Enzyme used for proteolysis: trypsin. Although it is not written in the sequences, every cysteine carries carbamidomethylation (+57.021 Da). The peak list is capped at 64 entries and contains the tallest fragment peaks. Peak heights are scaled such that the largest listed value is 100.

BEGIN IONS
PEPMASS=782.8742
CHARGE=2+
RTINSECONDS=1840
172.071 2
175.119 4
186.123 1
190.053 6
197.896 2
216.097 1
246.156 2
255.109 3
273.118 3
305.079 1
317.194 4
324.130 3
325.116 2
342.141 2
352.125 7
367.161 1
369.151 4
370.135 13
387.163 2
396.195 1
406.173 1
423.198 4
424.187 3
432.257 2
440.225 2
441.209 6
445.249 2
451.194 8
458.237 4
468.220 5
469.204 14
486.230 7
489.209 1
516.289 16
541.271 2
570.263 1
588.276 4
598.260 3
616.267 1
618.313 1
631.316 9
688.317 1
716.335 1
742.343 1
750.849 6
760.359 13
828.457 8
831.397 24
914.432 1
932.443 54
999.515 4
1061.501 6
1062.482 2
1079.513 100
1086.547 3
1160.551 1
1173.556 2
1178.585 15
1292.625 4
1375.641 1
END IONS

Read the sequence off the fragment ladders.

The precursor appears at m/z 782.8742 with charge 2+; its neutral mass is 1563.734 Da.

y series, C-terminal residue first, counted from water plus a proton (19.018):
y1 175.119: +156.101 = R
y2 246.156: +71.037 = A
y3 317.194: +71.038 = A
y4 445.249: +128.055 = Q
y5 516.289: +71.040 = A
y6 631.316: +115.027 = D
y7 760.359: +129.043 = E
y8 831.397: +71.038 = A
y9 932.443: +101.046 = T
y10 1079.513: +147.070 = F
y11 1178.585: +99.072 = V
y12 1292.625: +114.040 = N
Step from the final y ion to the whole peptide (MH+): 272.12 = a gap, left open

b series, reading in from the N-terminus, initial value a proton (1.007):
b? 216.097: +215.090 = a gap that fits N + T, or Q + S (order open)
b? 273.118: +57.021 = G
b? 387.163: +114.045 = N
b? 486.230: +99.067 = V

These steps get as far as <215.090>GNVFTAEDAQAAR, leaving the gaps open.

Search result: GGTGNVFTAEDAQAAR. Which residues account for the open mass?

215.090: GGT, 215.091 by calculation
The peptide's calculated mass is 1563.728 Da.

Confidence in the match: confident
Peak annotations: {"y1": 175.119, "y2": 246.156, "y3": 317.194, "y4": 445.249, "y5": 516.289, "y6": 631.316, "y7": 760.359, "y8": 831.397, "y9": 932.443, "y10": 1079.513, "y11": 1178.585, "y12": 1292.625, "b3": 216.097, "b4": 273.118, "b5": 387.163, "b6": 486.230, "y7-H2O": 742.343, "y9-H2O": 914.432, "y10-H2O": 1061.501, "y10-NH3": 1062.482, "b4-H2O": 255.109, "b5-H2O": 369.151, "b5-NH3": 370.135, "b6-H2O": 468.220, "b6-NH3": 469.204, "b7-NH3": 616.267, "b8-H2O": 716.335, "a6": 458.237, "internal GN": 172.071}